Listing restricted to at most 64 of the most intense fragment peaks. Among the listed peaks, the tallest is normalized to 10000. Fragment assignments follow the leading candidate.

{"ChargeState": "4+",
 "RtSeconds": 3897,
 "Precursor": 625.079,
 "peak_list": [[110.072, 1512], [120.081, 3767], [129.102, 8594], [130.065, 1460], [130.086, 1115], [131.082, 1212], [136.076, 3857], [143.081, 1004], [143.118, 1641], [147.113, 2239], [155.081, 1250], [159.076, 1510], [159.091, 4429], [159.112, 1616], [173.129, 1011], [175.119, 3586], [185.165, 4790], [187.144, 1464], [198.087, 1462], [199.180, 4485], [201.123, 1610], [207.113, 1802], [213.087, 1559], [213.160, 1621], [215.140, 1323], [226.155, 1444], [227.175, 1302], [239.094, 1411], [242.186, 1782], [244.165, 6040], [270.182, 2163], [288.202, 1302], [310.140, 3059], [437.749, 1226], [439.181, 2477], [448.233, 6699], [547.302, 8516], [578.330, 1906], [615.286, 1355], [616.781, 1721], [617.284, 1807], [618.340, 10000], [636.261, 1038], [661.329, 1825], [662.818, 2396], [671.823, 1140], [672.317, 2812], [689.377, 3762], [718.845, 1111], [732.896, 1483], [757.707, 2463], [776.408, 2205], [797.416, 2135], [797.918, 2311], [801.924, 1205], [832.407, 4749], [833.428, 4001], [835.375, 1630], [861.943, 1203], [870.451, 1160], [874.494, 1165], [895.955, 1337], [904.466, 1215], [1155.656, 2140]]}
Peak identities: y1 +R 175.119 | y2 +L 288.202 | y3 +C(cam) 448.233 | y4 +V 547.302 | y5 +A 618.340 | y6 +A 689.377 | y7 +S 776.408 | y8 +G 833.428 | y9 +A 904.466 | y13²⁺ 671.823 | b2²⁺ +KK 129.102 | b9 1155.656 | b9²⁺ 578.330 | b12²⁺ +PPD 732.896 | b13²⁺ +E 797.416 | y13-H2O²⁺ 662.818 | b16-H2O²⁺ 895.955 | int SA-CO 131.082 | int AA 143.081 | int SA 159.076 | int TL-CO 187.144 | int PD 213.087 | int TL 215.140 | int PPD 310.140 | int PPDE 439.181 | imm(W) 159.091 | b13²⁺ isotope 797.918
Assignment: KKQIWTLEQPPDEAGSAAVC(cam)LR (99%)
Molecular formula: C109H177N31O34S; Share of listed intensity explained: 52%; Bond coverage: 12 of 21; From protein: Fascin (FSCN1, Q16658); Order not shown by the fragments: Q3-Q9, P10-D12

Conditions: Sample from Homo sapiens. Digestion was done with trypsin. Which instrument and fragmentation? Q Exactive and HCD.